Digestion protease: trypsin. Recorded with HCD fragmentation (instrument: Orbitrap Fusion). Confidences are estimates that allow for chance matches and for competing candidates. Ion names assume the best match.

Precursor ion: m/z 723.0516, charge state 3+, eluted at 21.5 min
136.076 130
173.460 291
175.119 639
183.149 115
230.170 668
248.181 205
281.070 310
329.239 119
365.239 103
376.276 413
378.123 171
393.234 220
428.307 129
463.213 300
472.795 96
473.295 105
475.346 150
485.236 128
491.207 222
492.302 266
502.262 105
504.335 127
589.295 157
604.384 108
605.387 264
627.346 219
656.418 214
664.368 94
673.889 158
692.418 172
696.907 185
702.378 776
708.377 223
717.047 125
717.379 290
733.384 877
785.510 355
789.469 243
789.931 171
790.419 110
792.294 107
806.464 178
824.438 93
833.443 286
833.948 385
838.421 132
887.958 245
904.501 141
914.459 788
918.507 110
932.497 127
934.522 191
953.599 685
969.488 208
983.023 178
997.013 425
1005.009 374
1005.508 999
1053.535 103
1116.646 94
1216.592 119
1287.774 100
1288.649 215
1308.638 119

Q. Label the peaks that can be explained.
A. 136.076: Imm-Y, 175.119: y1, 230.170: intact tag, 365.239: a1, 393.234: b1, 485.236: y4-NH3, 492.302: b2, 502.262: y4, 589.295: y5, 605.387: b3, 627.346: b8 2+, 692.418: b4, 702.378: y6, 717.047: p-H2O 3+, 717.379: p-NH3 3+, 733.384: b10 2+, 789.931: b11 2+, 806.464: b5, 824.438: b12-H2O 2+, 833.443: b12 2+, 833.948: b12 2+ iso1, 838.421: y14 2+, 887.958: y15 2+, 914.459: y8, 932.497: b14 2+, 934.522: b6, 997.013: b15 2+, 1053.535: y9-NH3, 1216.592: y10-NH3

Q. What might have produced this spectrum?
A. [+229.1629]-YVLSNQYRPDISPTER
Probability: 0.99

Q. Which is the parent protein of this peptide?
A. Afadin (AFDN, P55196), residues 644 to 659.

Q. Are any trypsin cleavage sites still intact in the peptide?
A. None present.

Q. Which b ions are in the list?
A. b1, b2, b3, b4, b5, b6, b8, b10, b11, b12, b14 and b15.

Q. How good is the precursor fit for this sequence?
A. A theoretical m/z of 723.0497 puts the error at +2.7 ppm.